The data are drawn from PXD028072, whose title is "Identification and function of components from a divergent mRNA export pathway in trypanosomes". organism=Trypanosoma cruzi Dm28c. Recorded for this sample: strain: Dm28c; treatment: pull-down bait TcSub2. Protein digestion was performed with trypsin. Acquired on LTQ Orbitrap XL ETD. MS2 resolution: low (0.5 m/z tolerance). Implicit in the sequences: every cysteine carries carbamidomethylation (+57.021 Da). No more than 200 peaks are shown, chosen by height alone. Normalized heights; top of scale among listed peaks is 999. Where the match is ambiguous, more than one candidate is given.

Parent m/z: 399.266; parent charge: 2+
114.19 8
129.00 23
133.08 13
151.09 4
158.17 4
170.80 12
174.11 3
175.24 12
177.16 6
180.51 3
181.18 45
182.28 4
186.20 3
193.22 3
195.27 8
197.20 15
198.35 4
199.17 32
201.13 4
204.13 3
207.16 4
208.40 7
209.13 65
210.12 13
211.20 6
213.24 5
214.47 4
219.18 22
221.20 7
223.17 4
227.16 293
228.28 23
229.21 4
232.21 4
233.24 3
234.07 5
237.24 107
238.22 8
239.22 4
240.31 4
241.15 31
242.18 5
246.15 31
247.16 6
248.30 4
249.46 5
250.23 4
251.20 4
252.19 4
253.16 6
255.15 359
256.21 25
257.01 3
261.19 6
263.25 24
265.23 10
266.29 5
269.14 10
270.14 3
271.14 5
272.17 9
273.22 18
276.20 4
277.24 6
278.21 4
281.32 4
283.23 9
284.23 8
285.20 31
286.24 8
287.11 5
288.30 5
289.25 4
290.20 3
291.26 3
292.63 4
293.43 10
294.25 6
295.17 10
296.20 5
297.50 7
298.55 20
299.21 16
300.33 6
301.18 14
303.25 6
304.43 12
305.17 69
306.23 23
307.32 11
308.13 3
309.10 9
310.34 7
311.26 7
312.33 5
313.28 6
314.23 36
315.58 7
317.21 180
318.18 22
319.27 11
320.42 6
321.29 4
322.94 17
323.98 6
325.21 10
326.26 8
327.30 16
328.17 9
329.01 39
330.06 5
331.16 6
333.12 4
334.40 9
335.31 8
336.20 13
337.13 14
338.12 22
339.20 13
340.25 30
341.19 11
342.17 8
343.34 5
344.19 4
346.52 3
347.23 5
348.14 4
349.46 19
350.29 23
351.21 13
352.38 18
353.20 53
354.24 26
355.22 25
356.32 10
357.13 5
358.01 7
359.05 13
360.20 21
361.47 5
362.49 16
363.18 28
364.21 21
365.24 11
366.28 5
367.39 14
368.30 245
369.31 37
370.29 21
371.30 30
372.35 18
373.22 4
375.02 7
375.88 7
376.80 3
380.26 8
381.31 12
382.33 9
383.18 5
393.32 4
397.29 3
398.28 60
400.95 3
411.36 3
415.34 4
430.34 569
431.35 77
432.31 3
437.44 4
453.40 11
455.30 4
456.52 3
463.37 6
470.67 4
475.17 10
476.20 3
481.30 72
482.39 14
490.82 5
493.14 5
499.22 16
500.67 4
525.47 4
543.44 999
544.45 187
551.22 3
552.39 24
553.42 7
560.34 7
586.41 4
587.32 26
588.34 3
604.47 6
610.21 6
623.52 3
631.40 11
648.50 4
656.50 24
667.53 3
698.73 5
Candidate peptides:
1) [+42.0106]-VLLLAAR	0.85
2) other	0.15
Modifications: acetylation on the N-terminus | Calculated monoisotopic mass: 796.5171 Da | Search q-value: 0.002 | Protein's organism: Trypanosoma cruzi | Observed mass: 796.517 Da
Peak identities:
227.16: a2
237.24: b2-H2O
246.15: y2
255.15: b2
317.21: y3
340.25: a3
350.29: b3-H2O
368.30: b3
369.31: b3 M+1
430.34: y4
431.35: y4 M+1
481.30: b4
482.39: b4 M+1
543.44: y5
544.45: y5 M+1
552.39: b5
553.42: b5 M+1
656.50: y6